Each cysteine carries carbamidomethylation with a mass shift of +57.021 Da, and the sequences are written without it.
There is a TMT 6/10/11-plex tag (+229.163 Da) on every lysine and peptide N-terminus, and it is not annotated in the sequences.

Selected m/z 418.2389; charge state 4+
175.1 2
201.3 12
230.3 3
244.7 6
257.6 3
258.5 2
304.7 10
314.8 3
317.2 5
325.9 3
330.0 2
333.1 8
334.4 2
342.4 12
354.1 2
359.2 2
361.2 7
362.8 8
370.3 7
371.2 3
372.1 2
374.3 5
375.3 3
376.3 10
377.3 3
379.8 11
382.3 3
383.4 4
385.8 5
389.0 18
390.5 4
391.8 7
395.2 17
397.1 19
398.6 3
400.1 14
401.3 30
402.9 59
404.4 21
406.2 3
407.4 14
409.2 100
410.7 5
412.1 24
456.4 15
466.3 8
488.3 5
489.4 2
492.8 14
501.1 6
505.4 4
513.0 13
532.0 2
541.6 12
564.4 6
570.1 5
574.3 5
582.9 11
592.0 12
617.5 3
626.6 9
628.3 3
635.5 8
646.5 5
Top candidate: FRQHLLGTSPER (high, 99%)
Modifications: only the fixed ones | Molecular formula: C71[13C]4H121N22[15N]O20 | Calculated mass: 1668.9263 Da | Mass error: +0.1 ppm | Explained intensity: 24% | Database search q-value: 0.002 | Source protein: Protein THEM6 (THEM6, Q8WUY1) | Organism: Homo sapiens | Neutral mass: 1668.926 Da | Order taken from the database: F1-L6, P10-E11
Explained peaks:
y3: 401.3
b8^3+: 395.2
b5^2+ or b10^3+: 456.4
b6^2+: 513.0
b7^2+: 541.6
b6^3+: 342.4
b8^2+: 592.0
y3^2+: 201.3
b8-H2O^2+: 582.9
b9-H2O^2+: 626.6
y4: 488.3
y4 isotope: 489.4
y1: 175.1

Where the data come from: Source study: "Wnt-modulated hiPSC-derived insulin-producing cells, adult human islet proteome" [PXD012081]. Biological source: Homo sapiens. Sample details: run type: fraction series; material: hiPSC-derived pancreatic endocrine cells and adult pancreatic islets (mixed in TMT pool); extract: basic pH reversed-phase peptide fraction. Proteolysis: trypsin. Fragmentation: CID; instrument: Orbitrap Fusion. Low-resolution MS/MS; allow 0.5 m/z on fragment masses.